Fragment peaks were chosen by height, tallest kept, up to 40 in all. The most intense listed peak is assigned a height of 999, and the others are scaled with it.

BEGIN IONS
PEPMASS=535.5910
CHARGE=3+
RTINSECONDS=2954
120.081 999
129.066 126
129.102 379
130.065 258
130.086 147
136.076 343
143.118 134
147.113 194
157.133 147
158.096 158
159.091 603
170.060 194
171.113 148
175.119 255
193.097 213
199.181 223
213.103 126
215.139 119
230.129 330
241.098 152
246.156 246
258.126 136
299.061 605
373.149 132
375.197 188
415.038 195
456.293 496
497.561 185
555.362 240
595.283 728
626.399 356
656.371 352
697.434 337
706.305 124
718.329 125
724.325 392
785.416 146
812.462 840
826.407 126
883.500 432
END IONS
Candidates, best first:
* LKDFETFEGYEAR, 0.90
Molecular formula: C73H105N17O24
Calculated mass: 1603.7518 Da
Mass error: -0.4 ppm
Explained intensity: 27%
Residues the ladder does not order: L1-F7, G9-Y10
Fragment ions: 175.119 is y1, 246.156 is y2, 375.197 is y3, 595.283 is y5, 724.325 is y6, 120.081 is imm(F), 136.076 is imm(Y)

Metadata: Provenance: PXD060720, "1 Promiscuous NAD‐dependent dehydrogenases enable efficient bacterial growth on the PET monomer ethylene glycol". Biological source: Paracoccus denitrificans SD1. Recorded for this sample: material: cells. Enzyme used for proteolysis: trypsin. Instrument = Orbitrap Exploris 480; fragmentation = HCD.